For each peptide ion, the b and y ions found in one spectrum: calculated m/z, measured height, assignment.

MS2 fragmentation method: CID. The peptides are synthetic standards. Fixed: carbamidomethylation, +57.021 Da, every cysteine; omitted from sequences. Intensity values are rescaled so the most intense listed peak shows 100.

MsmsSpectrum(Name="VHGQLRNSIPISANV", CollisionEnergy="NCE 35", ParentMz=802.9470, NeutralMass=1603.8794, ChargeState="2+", data={390.198: (2, "y4"), 503.282: (3, "y5"), 551.809: (3, "b10²⁺"), 600.335: (56, "y6"), 608.352: (6, "b11²⁺"), 651.867: (6, "b12²⁺"), 687.386: (10, "b13²⁺"), 691.400: (2, "b6"), 713.419: (2, "y7"), 744.408: (25, "b14²⁺"), 753.413: (4, "y14²⁺"), 892.475: (2, "b8"), 1005.559: (100, "b9"), 1070.595: (2, "y10"), 1215.696: (9, "b11"), 1368.759: (6, "y13"), 1373.765: (1, "b13")})

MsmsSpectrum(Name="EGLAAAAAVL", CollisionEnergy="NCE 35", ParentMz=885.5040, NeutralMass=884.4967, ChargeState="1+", data={513.267: (3, "b6"), 584.304: (8, "b7"), 655.341: (27, "b8"), 754.409: (100, "b9"), 756.461: (1, "y9")})

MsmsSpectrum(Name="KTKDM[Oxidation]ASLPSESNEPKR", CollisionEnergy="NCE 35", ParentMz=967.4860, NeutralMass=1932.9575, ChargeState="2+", data={358.245: (3, "b3"), 400.267: (14, "y3"), 473.272: (14, "b4"), 473.733: (3, "y8²⁺"), 529.309: (5, "y4"), 578.801: (2, "y10²⁺"), 602.798: (1, "b11²⁺"), 691.344: (5, "b6"), 730.384: (18, "y6"), 731.354: (10, "y13²⁺"), 767.856: (11, "b14²⁺"), 778.376: (3, "b7"), 852.915: (19, "y15²⁺"), 859.427: (9, "y7"), 880.430: (1, "b16²⁺"), 891.460: (38, "b8"), 903.439: (50, "y16²⁺"), 946.459: (11, "y8"), 1043.512: (100, "y9"), 1156.596: (13, "y10"), 1204.588: (8, "b11"), 1243.628: (17, "y11"), 1291.620: (1, "b12"), 1314.665: (12, "y12"), 1461.700: (25, "y13"), 1534.705: (15, "b14"), 1576.727: (7, "y14"), 1759.853: (8, "b16")})

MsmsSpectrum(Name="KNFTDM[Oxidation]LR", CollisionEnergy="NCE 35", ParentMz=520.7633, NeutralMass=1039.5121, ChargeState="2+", data={175.119: (1, "y1"), 243.145: (4, "b2"), 390.214: (3, "b3"), 435.238: (25, "y3"), 456.716: (3, "y7²⁺"), 491.261: (3, "b4"), 550.265: (8, "y4"), 606.288: (21, "b5"), 651.313: (22, "y5"), 798.381: (35, "y6"), 866.408: (4, "b7"), 912.424: (100, "y7")})

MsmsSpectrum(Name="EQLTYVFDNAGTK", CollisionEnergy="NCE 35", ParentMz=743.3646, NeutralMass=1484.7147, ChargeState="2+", data={258.108: (4, "b2"), 305.182: (5, "y3"), 371.193: (4, "b3"), 376.219: (4, "y4"), 376.682: (1, "y7²⁺"), 426.217: (5, "y8²⁺"), 472.240: (7, "b4"), 490.262: (12, "y5"), 507.748: (3, "y9²⁺"), 558.272: (5, "y10²⁺"), 605.289: (39, "y6"), 614.814: (10, "y11²⁺"), 635.304: (12, "b5"), 678.843: (8, "y12²⁺"), 734.372: (31, "b6"), 752.357: (100, "y7"), 851.426: (98, "y8"), 881.440: (6, "b7"), 996.467: (6, "b8"), 1014.489: (55, "y9"), 1115.537: (34, "y10"), 1181.547: (2, "b10"), 1228.621: (18, "y11"), 1238.569: (2, "b11")})

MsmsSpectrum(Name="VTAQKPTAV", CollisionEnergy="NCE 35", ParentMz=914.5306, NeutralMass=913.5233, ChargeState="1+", data={387.224: (5, "y4"), 400.219: (50, "b4"), 515.319: (23, "y5"), 528.314: (46, "b5"), 625.367: (11, "b6"), 643.377: (5, "y6"), 714.414: (18, "y7"), 726.414: (16, "b7"), 797.452: (100, "b8"), 815.462: (6, "y8")})

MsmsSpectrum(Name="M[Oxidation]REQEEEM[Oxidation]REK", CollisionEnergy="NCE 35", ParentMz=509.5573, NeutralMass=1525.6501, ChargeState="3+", data={281.126: (17, "b4²⁺"), 290.150: (42, "y4²⁺"), 345.647: (42, "b5²⁺"), 354.671: (42, "y5²⁺"), 410.169: (42, "b6²⁺"), 419.192: (58, "y6²⁺"), 432.257: (67, "y3"), 433.186: (25, "b3"), 474.690: (25, "b7²⁺"), 483.713: (17, "y7²⁺"), 548.208: (17, "b8²⁺"), 561.245: (92, "b4"), 579.292: (33, "y4"), 626.258: (33, "b9²⁺"), 690.288: (100, "b5"), 708.334: (33, "y5"), 819.330: (58, "b6"), 837.377: (17, "y6"), 948.373: (33, "b7")})

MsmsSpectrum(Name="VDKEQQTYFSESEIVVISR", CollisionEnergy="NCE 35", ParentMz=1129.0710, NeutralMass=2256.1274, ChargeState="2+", data={343.198: (2, "b3"), 375.235: (11, "y3"), 472.240: (10, "b4"), 474.303: (26, "y4"), 573.372: (21, "y5"), 600.299: (6, "b5"), 678.309: (1, "b11²⁺"), 686.456: (18, "y6"), 728.357: (15, "b6"), 815.499: (11, "y7"), 829.405: (12, "b7"), 893.455: (2, "y15²⁺"), 902.531: (38, "y8"), 941.957: (2, "b16²⁺"), 957.976: (6, "y16²⁺"), 992.468: (25, "b8"), 998.499: (3, "b17²⁺"), 1022.023: (88, "y17²⁺"), 1031.573: (26, "y9"), 1042.015: (4, "b18²⁺"), 1079.537: (11, "y18²⁺"), 1118.605: (66, "y10"), 1139.537: (9, "b9"), 1226.569: (8, "b10"), 1265.674: (100, "y11"), 1355.611: (15, "b11"), 1428.737: (67, "y12"), 1442.643: (3, "b12"), 1529.785: (67, "y13"), 1571.686: (8, "b13"), 1657.843: (29, "y14"), 1684.770: (13, "b14"), 1783.839: (21, "b15"), 1785.902: (26, "y15"), 1882.907: (17, "b16"), 1914.944: (12, "y16"), 1995.991: (14, "b17")})

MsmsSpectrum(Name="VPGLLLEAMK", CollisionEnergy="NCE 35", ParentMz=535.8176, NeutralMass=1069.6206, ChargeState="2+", data={197.128: (2, "b2"), 349.190: (4, "y3"), 367.234: (3, "b4"), 478.233: (4, "y4"), 480.318: (3, "b5"), 486.283: (100, "y9²⁺"), 591.317: (8, "y5"), 593.402: (1, "b6"), 704.401: (14, "y6"), 722.445: (3, "b7"), 793.482: (2, "b8"), 817.485: (2, "y7"), 874.507: (16, "y8"), 924.522: (3, "b9"), 971.559: (5, "y9")})